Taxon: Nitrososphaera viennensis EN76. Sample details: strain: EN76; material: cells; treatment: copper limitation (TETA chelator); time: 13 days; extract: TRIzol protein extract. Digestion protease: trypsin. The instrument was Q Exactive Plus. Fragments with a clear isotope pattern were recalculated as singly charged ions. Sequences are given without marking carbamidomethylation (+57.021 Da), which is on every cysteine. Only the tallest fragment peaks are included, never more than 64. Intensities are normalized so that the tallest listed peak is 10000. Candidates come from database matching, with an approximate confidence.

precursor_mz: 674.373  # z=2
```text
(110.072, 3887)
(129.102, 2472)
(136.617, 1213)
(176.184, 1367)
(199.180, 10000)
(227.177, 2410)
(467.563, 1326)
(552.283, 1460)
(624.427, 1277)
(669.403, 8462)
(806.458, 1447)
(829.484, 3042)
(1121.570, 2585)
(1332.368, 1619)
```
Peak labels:
| m/z | ion |
|---|---|
| 669.40 | y(6) |
| 806.46 | y(7) +H |
| 1121.57 | y(10) +EGE |
| 227.18 | b(2) +II |
| 552.28 | y(10)-H2O++ |
| 199.18 | a(2) |
| 110.07 | H immonium |
Interpretation: IIEGEHPLLGNR
Estimated confidence: very likely
Modifications: none; Molecular formula: C59H98N18O18; Matched intensity: 71%; Backbone bonds with an ion: 3 of 11; Species: Nitrososphaera viennensis